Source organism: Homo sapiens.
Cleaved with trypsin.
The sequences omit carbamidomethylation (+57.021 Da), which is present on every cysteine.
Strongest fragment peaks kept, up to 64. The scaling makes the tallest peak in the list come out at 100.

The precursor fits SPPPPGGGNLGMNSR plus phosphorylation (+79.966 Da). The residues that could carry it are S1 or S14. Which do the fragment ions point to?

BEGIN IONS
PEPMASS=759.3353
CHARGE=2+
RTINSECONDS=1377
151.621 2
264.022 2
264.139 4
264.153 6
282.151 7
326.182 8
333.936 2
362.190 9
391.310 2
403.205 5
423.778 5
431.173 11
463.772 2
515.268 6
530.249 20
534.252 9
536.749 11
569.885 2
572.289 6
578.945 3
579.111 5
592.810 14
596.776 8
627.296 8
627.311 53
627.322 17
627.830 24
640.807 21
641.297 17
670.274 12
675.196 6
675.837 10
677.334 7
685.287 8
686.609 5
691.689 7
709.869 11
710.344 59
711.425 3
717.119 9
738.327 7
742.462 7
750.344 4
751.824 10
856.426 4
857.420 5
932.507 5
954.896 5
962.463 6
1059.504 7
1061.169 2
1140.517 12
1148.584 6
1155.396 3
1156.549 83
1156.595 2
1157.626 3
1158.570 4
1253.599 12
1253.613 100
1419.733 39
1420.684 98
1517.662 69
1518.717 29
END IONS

site: S1 | peptide: S(+79.97)PPPPGGGNLGMNSR. A fit to y11(2+) at 530.249, y13(2+) at 627.311 and y12 at 1156.549 is obtained with S1 and not with S14.

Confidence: very strong
Marked peaks:
b3-H3PO4 264.139
b6-H3PO4 515.268
y11(2+) 530.249
b7-H3PO4 572.289
y13(2+) 627.311
y14(2+) 675.837
y6 677.334
precursor-H3PO4(2+) 710.344
b10-H3PO4 856.426
y10 962.463
y11 1059.504
y12 1156.549
y13 1253.599
precursor 1517.662